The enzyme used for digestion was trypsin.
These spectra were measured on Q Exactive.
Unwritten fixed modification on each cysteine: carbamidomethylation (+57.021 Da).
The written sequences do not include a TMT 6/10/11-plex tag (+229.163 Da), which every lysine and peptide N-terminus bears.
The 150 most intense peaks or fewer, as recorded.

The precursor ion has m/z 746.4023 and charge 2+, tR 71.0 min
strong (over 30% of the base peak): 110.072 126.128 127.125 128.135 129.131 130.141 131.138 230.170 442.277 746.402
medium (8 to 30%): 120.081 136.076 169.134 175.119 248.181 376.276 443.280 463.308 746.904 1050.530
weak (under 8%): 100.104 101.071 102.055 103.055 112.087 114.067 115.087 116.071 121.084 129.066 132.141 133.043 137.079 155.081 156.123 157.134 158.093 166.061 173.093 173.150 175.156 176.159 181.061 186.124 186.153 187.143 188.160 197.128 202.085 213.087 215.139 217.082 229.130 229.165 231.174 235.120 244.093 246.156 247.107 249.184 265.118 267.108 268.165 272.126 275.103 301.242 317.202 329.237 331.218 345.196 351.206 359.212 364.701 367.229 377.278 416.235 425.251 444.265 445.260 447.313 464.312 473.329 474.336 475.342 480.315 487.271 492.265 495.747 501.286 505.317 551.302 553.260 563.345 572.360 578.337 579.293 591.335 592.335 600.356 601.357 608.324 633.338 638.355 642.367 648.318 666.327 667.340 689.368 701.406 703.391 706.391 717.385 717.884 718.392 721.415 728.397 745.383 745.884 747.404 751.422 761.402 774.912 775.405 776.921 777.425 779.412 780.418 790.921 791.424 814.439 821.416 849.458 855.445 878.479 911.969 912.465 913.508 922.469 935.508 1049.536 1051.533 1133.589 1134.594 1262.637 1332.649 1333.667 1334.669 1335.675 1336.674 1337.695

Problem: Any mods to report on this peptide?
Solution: No reportable modification.

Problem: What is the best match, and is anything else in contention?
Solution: EGYSLVGDPVAR, probability 99%

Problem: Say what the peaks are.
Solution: imm E at 102.055; imm R-NH3 at 112.087; reporter ion at 126.128; reporter ion at 127.125; reporter ion at 128.135; reporter ion at 129.131; reporter ion at 130.141; reporter ion at 131.138; reporter ion isotope at 132.141; imm Y at 136.076; imm Y isotope at 137.079; y1-NH3 at 158.093; y1 at 175.119; y2-NH3 at 229.130; cleaved tag at 230.170; cleaved tag isotope at 231.174; y2 at 246.156; int. PVA at 268.165; int. VGD at 272.126; a1 at 331.218; b1 at 359.212; b2 at 416.235; y4-NH3 at 425.251; y4 at 442.277; y4 isotope at 443.280; a3 at 551.302; b3 at 579.293; b4-H2O at 648.318; b4 at 666.327; prec 2+ at 746.402; prec 2+ isotope at 746.904; prec 2+ 2nd isotope at 747.404; a5 at 751.422; b5-H2O at 761.402; b5 at 779.412; b5 isotope at 780.418; b6 at 878.479; y9 at 913.508; b7 at 935.508; b8 at 1050.530; b8 isotope at 1051.533; y11 at 1133.589; y11 isotope at 1134.594

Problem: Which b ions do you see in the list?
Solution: b1, b2, b3, b4, b5, b6, b7 and b8.

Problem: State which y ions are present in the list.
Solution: y1, y2, y4, y9 and y11.

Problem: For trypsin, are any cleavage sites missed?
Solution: None present.